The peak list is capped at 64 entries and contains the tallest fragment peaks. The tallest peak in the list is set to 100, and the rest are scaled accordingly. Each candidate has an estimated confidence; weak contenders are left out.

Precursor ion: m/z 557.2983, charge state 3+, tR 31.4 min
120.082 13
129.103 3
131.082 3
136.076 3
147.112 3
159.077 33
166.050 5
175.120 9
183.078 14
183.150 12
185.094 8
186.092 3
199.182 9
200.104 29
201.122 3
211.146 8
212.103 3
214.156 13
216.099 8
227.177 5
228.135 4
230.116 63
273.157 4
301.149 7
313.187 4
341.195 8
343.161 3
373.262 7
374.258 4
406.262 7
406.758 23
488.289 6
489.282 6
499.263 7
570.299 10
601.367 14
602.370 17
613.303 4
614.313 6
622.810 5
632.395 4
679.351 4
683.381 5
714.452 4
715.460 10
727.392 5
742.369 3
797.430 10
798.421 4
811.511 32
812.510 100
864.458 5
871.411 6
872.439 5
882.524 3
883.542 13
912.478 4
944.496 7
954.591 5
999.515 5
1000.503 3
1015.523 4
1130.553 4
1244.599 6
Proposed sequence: AQIINDAFNLASAH[Carbamidomethyl]K (high, 90%)
Modified residues: carbamidomethylation on H14; Chemical formula: C73H116N22O23; Monoisotopic mass: 1668.8584 Da; Explained intensity: 32%; Organism: Homo sapiens
Explained peaks: F immonium = 120.082 | y1-H2O = 129.103 | y1 = 147.112 | b2-NH3 = 183.078 | b2 = 200.104 | internal ASA-H2O = 212.103 | internal ASA = 230.116 | b3 = 313.187 | y2 = 341.195 | internal IND = 343.161 | y4 = 499.263 | y5 = 570.299 | y11++ = 622.810 | y12++ = 679.351 | y6 = 683.381 | y7 = 797.430 | y8 = 944.496 | y9 = 1015.523 | y10 = 1130.553 | y11 = 1244.599

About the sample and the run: The sample analysed here came from Homo sapiens. FFPE sections deparaffinized (xylene, ethanol series), lysed/reduced/alkylated at 99°C, trypsin digested, C18 desalted; EASY-nLC 1200 C18 75 min gradient on Q Exactive HF-X, DDA, HCD. Sample conditions: material: kidney biopsy, formalin-fixed paraffin-embedded; clinical group: focal segmental glomerulosclerosis (children). Cleavage enzyme: trypsin. Peptides were fragmented with HCD.